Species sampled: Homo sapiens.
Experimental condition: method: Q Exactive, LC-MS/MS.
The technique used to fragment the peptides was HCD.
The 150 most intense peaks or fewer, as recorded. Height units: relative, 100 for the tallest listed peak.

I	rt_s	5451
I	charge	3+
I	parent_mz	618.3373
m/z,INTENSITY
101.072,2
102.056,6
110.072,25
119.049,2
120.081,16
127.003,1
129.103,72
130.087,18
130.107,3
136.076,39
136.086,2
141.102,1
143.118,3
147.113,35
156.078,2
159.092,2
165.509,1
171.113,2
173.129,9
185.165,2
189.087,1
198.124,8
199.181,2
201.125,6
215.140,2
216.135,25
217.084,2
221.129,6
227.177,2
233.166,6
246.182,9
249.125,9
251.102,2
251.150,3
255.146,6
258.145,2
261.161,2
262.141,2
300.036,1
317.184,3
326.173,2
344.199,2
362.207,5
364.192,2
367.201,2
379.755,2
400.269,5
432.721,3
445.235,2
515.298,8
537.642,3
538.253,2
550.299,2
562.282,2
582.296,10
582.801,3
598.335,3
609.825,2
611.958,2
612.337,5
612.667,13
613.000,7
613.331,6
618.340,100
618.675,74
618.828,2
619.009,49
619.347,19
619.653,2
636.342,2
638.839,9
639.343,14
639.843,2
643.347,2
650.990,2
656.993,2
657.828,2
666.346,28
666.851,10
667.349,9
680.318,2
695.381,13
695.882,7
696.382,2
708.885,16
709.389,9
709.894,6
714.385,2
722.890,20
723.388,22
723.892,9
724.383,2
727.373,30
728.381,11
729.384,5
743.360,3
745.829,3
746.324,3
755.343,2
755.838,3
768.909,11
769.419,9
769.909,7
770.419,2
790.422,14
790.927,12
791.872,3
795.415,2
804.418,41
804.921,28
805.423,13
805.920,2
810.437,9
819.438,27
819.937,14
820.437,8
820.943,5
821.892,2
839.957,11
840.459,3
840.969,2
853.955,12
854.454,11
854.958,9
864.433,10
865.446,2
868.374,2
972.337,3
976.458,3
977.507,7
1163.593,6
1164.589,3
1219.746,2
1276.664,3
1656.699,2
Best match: SKTFIIGELHPDDRPK, probability 0.99
Modifications: none | Calculated mass: 1851.9843 Da | Precursor mass error: +3.1 ppm | Source protein: Cytochrome b5 (CYB5A, P00167) | Species: Homo sapiens | Precursor neutral mass: 1851.990 Da | Order not shown by the fragments: S1-K2, G7-E8, R14-P15
Fragment annotation:
| m/z | ion |
|---|---|
| 102.06 | imm E |
| 110.07 | imm H |
| 120.08 | imm F |
| 129.10 | y1-H2O |
| 130.09 | y1-NH3 |
| 130.11 | y1-H2O M+1 |
| 143.12 | int IG-CO |
| 147.11 | y1 |
| 159.09 | b3^2+ |
| 171.11 | int IG |
| 198.12 | b2-H2O |
| 199.18 | int II-CO |
| 216.14 | b2 |
| 221.13 | int TF-CO |
| 227.18 | int II |
| 233.17 | int FI-CO |
| 249.13 | int TF |
| 251.15 | int LH |
| 261.16 | int FI |
| 317.18 | b3 |
| 344.20 | int TFI-H2O |
| 362.21 | int TFI |
| 364.19 | y6^2+ |
| 400.27 | y3 |
| 432.72 | y7^2+ |
| 515.30 | y4 |
| 582.30 | y10^2+ |
| 582.80 | y10^2+ M+1 |
| 612.34 | b11^2+ |
| 612.67 | precursor-NH3^3+ |
| 613.00 | precursor-NH3^3+ M+1 |
| 613.33 | precursor-NH3^3+ M+2 |
| 618.34 | precursor^3+ |
| 618.68 | precursor^3+ M+1 |
| 619.01 | precursor^3+ M+2 |
| 619.35 | precursor^3+ M+3 |
| 638.84 | y11^2+ |
| 695.38 | y12^2+ |
| 695.88 | y12^2+ M+1 |
| 696.38 | y12^2+ M+2 |
| 727.37 | y6 |
| 728.38 | y6 M+1 |
| 729.38 | y6 M+2 |
| 768.91 | y13^2+ |
| 810.44 | y14-H2O^2+ |
| 819.44 | y14^2+ |
| 819.94 | y14^2+ M+1 |
| 820.44 | y14^2+ M+2 |
| 820.94 | y14^2+ M+3 |
| 853.96 | b15^2+ |
| 854.45 | b15^2+ M+1 |
| 854.96 | b15^2+ M+2 |
| 864.43 | y7 |
| 977.51 | y8 |
| 1163.59 | y10 |
| 1164.59 | y10 M+1 |
| 1276.66 | y11 |